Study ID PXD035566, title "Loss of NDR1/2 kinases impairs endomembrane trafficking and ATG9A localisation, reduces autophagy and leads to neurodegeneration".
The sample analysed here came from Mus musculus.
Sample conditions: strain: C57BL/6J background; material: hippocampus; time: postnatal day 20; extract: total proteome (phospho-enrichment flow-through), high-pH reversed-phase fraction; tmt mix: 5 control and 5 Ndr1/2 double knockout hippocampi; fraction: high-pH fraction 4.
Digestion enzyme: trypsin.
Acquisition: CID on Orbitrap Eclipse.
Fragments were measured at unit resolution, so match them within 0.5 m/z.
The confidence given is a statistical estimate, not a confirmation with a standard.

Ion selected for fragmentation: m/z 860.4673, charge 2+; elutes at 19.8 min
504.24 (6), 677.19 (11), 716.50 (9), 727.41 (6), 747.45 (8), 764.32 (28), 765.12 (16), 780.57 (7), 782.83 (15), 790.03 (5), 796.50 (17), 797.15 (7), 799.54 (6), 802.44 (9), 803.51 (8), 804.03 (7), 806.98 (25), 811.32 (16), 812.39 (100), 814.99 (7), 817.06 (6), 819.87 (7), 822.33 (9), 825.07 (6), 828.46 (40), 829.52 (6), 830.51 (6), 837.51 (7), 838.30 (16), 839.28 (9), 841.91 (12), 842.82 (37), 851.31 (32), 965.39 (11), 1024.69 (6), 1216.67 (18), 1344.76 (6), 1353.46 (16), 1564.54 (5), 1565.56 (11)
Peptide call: [+229.1629]-HHGGHTVSSSQK[+229.1629], 99%
Molecular formula: C67[13C]8H120N22[15N]2O22; Precursor mass error: -1.0 ppm; Explained intensity: 21%; Bonds covered: 3 of 11; Source protein: Protein bassoon (Bsn, O88737); Residues: 3606-3617; Species: Mus musculus; Measured neutral mass: 1718.920 Da; Order not fixed by the main ion series: H2-H5, T6-Q11
Fragment ions: prec-H2O++ at 851.31, y_10 or b_10 at 1216.67, b_6-H2O at 838.30, y_11 at 1353.46, y_11++ at 677.19, y_7 at 965.39, b_6-H2O isotope at 839.28, b_11 at 1344.76, a_5 at 727.41